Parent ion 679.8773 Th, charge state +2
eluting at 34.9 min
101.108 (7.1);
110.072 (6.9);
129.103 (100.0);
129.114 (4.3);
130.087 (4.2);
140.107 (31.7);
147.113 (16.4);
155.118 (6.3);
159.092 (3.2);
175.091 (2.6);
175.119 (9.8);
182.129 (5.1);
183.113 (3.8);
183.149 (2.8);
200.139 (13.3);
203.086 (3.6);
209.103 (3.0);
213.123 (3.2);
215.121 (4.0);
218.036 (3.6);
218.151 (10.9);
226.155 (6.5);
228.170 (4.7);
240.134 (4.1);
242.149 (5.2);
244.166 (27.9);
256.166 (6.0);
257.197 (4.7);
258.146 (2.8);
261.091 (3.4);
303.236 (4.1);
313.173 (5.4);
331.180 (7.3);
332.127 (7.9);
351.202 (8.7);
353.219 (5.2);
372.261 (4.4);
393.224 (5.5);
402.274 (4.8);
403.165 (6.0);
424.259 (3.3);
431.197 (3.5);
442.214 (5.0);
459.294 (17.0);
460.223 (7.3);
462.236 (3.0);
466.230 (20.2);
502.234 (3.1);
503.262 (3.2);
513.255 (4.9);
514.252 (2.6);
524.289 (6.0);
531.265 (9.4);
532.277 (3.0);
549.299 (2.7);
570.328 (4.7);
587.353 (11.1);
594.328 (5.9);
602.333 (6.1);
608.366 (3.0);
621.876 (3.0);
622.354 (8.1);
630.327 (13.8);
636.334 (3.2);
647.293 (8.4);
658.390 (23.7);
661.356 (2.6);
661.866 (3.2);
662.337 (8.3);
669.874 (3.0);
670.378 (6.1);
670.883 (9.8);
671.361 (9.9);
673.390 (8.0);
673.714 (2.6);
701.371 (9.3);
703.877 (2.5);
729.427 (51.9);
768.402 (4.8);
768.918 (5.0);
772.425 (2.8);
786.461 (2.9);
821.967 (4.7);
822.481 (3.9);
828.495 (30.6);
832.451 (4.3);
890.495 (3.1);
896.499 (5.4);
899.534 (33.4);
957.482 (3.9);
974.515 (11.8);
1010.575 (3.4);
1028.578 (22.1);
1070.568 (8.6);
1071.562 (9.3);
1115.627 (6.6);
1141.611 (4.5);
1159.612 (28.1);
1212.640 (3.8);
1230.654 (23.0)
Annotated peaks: 101.108 -> a1, 129.103 -> y1-H2O, 130.087 -> y1-NH3, 147.113 -> y1, 175.091 -> internal AM-CO, 182.129 -> b2-H2O, 183.113 -> b2-NH3, 200.139 -> b2, 203.086 -> internal AM, 218.151 -> y2, 228.170 -> internal K(+56.03)A-CO, 242.149 -> internal GK(+56.03), 256.166 -> internal K(+56.03)A, 261.091 -> internal ME, 313.173 -> b3-H2O, 331.180 -> b3, 332.127 -> internal AME, 402.274 -> y3, 403.165 -> internal AMEA, 431.197 -> internal MEAV, 442.214 -> b4-H2O, 459.294 -> y4, 460.223 -> b4, 503.262 -> a5, 513.255 -> b5-H2O, 531.265 -> b5, 570.328 -> y5-NH3, 587.353 -> y5, 602.333 -> a6, 630.327 -> b6, 658.390 -> y6, 671.361 -> prec-NH3²⁺, 701.371 -> b7, 729.427 -> y7, 828.495 -> y8, 899.534 -> y9, 957.482 -> b10, 1010.575 -> y10-H2O, 1028.578 -> y10, 1141.611 -> b11, 1159.612 -> y11, 1212.640 -> b12, 1230.654 -> y12
Call: KAMEAVAAQGK(+56.03)AK
ID confidence: 90%
Modifications: propionylation on K11
Elemental formula: C58H103N17O18S
Monoisotopic mass: 1357.7388 Da
Precursor mass error: +0.9 ppm
Intensity explained: 61%
Bonds covered: 12 of 12
Measured neutral mass: 1357.740 Da
Stretches of unproven order: none

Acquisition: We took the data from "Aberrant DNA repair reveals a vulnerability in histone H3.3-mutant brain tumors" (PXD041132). Taxonomy: Homo sapiens. Experimental condition: strain: U2OS; material: cells (histone gel bands from total extract). The protein sample was treated with trypsin for digestion. Instrument = Q Exactive HF; fragmentation = HCD.